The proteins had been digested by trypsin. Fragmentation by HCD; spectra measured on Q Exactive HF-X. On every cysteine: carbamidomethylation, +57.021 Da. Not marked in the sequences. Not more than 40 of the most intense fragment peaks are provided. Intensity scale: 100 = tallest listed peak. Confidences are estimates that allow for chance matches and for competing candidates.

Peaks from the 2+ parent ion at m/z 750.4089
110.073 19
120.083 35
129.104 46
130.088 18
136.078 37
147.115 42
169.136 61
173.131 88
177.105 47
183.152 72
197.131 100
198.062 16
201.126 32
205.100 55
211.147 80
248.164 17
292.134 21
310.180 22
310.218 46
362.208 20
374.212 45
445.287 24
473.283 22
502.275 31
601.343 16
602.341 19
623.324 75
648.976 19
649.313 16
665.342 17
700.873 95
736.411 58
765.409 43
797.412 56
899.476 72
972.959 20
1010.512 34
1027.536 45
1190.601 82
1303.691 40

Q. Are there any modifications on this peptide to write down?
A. No, none to report.

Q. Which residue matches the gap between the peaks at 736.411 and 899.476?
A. The observed gap, 163.065, agrees with the residue mass of tyrosine (Y), 163.063.

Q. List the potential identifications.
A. VPLYQYLGGFNTK
ID confidence: 0.99

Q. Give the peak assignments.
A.
y1 +K 147.115
y2 +T 248.164
y3 +N 362.208
y6 +GGF 623.324
y7 +L 736.411
y8 +Y 899.476
y9 +Q 1027.536
y10 +Y 1190.601
y11 +L 1303.691
y12^2 +P 700.873
b2 +VP 197.131
b3 +L 310.218
b4 +Y 473.283
b5 +Q 601.343
y1-H2O 129.104
y1-NH3 130.088
y9-NH3 1010.512
a2 169.136
a4 445.287
internal GF-CO 177.105
internal PL-CO 183.152
internal GF 205.100
internal PL 211.147
internal YQ 292.134
internal PLY 374.212
internal PLYQ 502.275
internal PLYQY 665.342
immonium F 120.083
immonium Y 136.078

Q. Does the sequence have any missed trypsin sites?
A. Zero.

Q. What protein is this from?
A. Enolase (eno, A0A2R7ZY60, Carnobacterium divergens), residues 128 to 140; the same sequence is also encoded elsewhere (other genes: 1).

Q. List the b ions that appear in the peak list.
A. b2, b3, b4 and b5.

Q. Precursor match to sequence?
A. With a calculated m/z of 750.3983, the error comes to +14.1 ppm.